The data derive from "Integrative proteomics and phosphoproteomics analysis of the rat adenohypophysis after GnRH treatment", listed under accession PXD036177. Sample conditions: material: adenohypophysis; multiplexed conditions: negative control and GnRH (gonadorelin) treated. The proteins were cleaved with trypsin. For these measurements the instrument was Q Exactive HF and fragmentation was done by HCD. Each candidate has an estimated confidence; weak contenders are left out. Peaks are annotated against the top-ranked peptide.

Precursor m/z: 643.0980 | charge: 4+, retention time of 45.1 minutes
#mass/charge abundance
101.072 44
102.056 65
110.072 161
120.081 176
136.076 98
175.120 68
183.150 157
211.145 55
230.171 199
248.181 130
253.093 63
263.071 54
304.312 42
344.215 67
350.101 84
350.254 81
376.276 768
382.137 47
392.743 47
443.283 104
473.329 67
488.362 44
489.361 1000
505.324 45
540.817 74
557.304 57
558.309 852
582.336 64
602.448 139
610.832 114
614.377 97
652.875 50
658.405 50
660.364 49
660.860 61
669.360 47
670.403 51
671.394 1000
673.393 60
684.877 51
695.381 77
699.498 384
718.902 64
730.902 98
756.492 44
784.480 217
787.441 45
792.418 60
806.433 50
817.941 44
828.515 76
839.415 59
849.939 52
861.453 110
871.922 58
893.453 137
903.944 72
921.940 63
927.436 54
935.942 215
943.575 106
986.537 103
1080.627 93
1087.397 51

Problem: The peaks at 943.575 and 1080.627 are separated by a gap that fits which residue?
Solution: A difference of 137.052 is observed; it matches histidine (H), residue mass 137.059.

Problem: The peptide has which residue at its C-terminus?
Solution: It is lysine (K).

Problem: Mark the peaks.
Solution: y1 +K[+229.1629] = 376.276, y2 +L = 489.361, y3 +I = 602.448, y4 +P = 699.498, y4 2+ = 350.254, y6 +DE = 943.575, y7 +H = 1080.627, y7 2+ = 540.817, y9 2+ +QE = 669.360, y10 2+ +V = 718.902, y11 2+ +M[+15.9949] = 792.418, y12 2+ +D = 849.939, y13 2+ +S = 893.453, b1 +[+229.1629]-N = 344.215, b2 +V = 443.283, b3 +D = 558.309, b4 +L = 671.394, b5 +L = 784.480, b7 +SD = 986.537, b14 2+ = 935.942, y9-H2O 2+ = 660.364, y9-NH3 2+ = 660.860, y12-CH4SO 2+ = 817.941, y13-CH4SO 2+ = 861.453, b14-NH3 2+ = 927.436, int(PI-CO) = 183.150, int(PI) = 211.145, int(HD) = 253.093, int(DM[+15.9949]) = 263.071, int(SDM[+15.9949]) = 350.101, int(EHD) = 382.137, Imm-Q = 101.072, Imm-E = 102.056, Imm-H = 110.072, intact tag = 230.171

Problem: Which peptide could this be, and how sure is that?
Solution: [+229.1629]-NVDLLSDM[+15.9949]VQEHDEPILK[+229.1629] [99%]

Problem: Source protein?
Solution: Nucleosome assembly protein 1-like 1 (Q6P769), residues 177 to 194; it is shared, with other genes numbering 2.

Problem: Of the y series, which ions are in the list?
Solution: y1, y2, y3, y4, y6, y7, y9, y10, y11, y12 and y13.

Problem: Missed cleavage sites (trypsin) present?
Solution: No site was missed.

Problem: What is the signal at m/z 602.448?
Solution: The ion at m/z 602.448 is y3, corresponding to the last 3 residues (ILK), charge 1+.